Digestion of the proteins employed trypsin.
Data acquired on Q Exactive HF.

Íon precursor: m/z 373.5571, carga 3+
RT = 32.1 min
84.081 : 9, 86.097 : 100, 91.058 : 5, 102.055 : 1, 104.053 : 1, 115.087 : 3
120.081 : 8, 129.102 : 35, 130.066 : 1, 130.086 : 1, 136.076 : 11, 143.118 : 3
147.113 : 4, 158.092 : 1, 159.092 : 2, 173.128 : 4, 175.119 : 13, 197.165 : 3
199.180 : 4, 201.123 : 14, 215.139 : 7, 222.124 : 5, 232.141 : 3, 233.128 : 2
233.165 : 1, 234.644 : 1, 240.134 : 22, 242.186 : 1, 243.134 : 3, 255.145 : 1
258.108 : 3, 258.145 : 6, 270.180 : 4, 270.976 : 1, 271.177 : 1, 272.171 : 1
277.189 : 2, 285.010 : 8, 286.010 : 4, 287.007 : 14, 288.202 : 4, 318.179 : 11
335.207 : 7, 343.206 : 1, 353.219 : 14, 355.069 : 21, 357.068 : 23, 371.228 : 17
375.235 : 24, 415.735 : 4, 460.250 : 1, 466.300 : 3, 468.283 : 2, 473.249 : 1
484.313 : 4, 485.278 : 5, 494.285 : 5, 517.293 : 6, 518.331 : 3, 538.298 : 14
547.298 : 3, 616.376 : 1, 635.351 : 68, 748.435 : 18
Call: no confident match